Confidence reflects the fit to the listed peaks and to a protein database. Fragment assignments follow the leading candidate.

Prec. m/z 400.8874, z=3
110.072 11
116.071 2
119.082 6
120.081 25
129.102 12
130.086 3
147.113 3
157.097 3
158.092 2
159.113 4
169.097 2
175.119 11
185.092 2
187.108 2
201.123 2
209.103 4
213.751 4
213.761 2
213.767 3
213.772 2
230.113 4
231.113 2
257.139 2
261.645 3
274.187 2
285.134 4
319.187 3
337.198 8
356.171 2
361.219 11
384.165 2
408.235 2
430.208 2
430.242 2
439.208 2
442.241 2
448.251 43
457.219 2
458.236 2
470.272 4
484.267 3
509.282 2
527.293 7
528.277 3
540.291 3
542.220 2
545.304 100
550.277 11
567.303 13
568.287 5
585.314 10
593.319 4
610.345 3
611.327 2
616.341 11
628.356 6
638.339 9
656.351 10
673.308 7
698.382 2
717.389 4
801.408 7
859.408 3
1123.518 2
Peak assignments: 175.119 (y1 +R), 274.187 (y2 +V), 361.219 (y3 +S), 448.251 (y4 +S), 545.304 (y5 +P), 616.341 (y6 +A), 717.389 (y7 +T), 337.198 (b3 +KAH), 484.267 (b4 +F), 585.314 (b5 +T), 656.351 (b6 +A), 158.092 (y1-NH3), 430.242 (y4-H2O), 527.293 (y5-H2O), 528.277 (y5-NH3), 319.187 (b3-H2O), 567.303 (b5-H2O), 568.287 (b5-NH3), 638.339 (b6-H2O), 628.356 (a6), 157.097 (internal-PS-CO), 159.113 (internal-SV-CO), 169.097 (internal-AP), 185.092 (internal-PS), 187.108 (internal-SV), 209.103 (internal-AH), 257.139 (internal-HF-CO), 285.134 (internal-HF), 356.171 (internal-AHF), 457.219 (internal-AHFT), 110.072 (imm. H), 120.081 (imm. F)
Peptide: KAHFTAPSSVR (secure, 99%)
Modified residues: none
Elemental formula: C53H85N17O15
Precursor error: -0.6 ppm
Explained intensity: 74%
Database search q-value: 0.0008

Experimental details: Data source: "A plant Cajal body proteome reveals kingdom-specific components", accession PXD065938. Source species: Nicotiana benthamiana. Sample details: material: leaf; extract: streptavidin-enriched biotinylated proteins; treatment: biotin labelling; method: Q Exactive HF, top7; pooled peak list. enzyme=trypsin. Fragment m/z values are singly charged equivalents where a charge could be assigned, and as recorded otherwise.